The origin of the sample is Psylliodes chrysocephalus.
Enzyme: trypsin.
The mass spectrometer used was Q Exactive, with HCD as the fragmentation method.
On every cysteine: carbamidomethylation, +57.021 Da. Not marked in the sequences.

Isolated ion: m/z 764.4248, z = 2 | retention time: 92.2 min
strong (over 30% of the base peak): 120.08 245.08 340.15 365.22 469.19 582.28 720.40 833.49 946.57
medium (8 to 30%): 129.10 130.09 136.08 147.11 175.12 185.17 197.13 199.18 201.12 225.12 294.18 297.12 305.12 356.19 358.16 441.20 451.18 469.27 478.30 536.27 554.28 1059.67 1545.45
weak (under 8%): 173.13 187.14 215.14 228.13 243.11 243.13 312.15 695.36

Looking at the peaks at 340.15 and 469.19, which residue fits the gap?
The distance between the peaks is 129.04, which fits the residue mass of glutamate (E), 129.04.

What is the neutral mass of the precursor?
1526.835 Da, i.e. (m/z − 1.00728) × 2.

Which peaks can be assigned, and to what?
y1 147.11
y2 294.18
y3 365.22
y4 478.30
y6 720.40
y7 833.49
y8 946.57
b2 225.12
b3 340.15
b4 469.19
b5 582.28
b6 695.36
y1-H2O 129.10
y1-NH3 130.09
b4-H2O 451.18
a2 197.13
a3 312.15
a4 441.20
a5 554.28
int. EL-CO 215.14
int. LN 228.13
int. NQ 243.11
int. EL 243.13
int. DE 245.08
int. LNQ 356.19
int. LDE 358.16
immonium F 120.08

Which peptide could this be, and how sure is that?
1. [Gln->pyro-Glu]-QLDELILNQIAFK (confidence 0.99)

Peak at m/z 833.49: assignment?
Ion y7 is the peak at m/z 833.49: the last 7 residues (LNQIAFK), charge 1+.